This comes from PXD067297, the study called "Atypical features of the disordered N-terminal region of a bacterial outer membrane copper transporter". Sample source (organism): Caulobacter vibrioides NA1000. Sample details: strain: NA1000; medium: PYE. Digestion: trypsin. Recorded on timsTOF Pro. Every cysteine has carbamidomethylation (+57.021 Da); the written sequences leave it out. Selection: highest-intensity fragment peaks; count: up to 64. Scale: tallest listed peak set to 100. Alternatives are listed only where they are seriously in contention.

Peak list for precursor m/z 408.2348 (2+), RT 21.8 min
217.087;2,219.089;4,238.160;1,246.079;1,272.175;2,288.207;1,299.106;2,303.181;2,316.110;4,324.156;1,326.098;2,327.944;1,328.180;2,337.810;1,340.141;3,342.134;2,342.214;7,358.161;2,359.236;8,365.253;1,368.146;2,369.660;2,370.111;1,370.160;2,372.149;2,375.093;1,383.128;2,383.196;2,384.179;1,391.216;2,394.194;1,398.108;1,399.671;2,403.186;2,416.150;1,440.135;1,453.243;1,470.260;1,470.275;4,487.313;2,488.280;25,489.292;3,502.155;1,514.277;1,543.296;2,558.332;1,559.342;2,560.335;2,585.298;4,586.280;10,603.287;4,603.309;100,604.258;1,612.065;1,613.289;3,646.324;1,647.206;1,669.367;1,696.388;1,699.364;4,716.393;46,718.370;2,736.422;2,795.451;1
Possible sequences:
  VLDEALR (prob. 0.99)
PTMs: none
Elemental formula: C35H62N10O12
Theoretical neutral mass: 814.4549 Da
Precursor mass error: +0.2 ppm
Share of listed intensity explained: 70%
Backbone bonds with an ion: 5 of 6
Order not shown by the fragments: L6-R7
Assignments: 288.207 is y2; 359.236 is y3; 488.280 is y4; 603.309 is y5; 716.393 is y6; 342.214 is y3-17; 470.275 is y4-18; 585.298 is y5-18; 586.280 is y5-17; 699.364 is y6-17; 358.161 is internal-LDE